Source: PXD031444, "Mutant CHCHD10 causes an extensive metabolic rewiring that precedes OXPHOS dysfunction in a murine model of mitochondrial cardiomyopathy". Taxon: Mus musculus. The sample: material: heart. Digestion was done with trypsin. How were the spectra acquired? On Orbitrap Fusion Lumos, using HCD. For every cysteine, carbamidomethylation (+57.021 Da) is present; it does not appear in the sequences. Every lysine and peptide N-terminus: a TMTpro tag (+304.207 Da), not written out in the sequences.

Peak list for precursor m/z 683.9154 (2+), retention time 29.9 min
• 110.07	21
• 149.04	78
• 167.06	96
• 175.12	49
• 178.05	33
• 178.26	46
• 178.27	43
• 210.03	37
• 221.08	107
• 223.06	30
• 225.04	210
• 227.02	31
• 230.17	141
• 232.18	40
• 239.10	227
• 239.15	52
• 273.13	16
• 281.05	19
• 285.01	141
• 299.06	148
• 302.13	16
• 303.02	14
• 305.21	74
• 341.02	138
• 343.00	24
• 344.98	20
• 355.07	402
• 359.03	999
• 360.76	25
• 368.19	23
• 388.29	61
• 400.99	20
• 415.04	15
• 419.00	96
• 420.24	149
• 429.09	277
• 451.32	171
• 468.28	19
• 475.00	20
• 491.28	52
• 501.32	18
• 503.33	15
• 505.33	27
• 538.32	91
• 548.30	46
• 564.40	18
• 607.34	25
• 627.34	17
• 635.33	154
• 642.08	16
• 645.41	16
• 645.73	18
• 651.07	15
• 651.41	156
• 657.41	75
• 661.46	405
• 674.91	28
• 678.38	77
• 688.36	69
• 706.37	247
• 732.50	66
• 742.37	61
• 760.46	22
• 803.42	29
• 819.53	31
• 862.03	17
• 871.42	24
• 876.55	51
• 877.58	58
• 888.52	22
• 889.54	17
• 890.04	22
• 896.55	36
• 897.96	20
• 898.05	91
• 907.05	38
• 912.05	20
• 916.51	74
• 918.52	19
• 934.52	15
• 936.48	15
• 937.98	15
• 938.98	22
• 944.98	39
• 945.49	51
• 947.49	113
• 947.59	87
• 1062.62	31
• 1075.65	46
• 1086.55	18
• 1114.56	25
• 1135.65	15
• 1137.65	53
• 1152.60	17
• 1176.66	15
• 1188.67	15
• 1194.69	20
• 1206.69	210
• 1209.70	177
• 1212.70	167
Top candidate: DAGSAPLK
Est. probability: 99%
Lower-ranked matches: none close
Monoisotopic mass: 1365.8113 Da
Error: +3.6 ppm
Explained intensity: 24%
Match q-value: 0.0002
Protein match: Filamin-B (Flnb, Q80X90)
Residues: 674-681
Neutral mass: 1365.816 Da
Stretches of unproven order: none
Annotated peaks: y(1) = 451.32, y(2) = 564.40, y(3) = 661.46, y(4) = 732.50, y(5) = 819.53, y(6) = 876.55, y(7) = 947.59, b(1) = 420.24, b(2) = 491.28, b(3) = 548.30, b(4) = 635.33, b(5) = 706.37, b(6) = 803.42, b(7) = 916.51, b(5)-H2O = 688.36, a(4) = 607.34, a(5) = 678.38, prec-H2O²⁺ = 674.91, whole tag = 305.21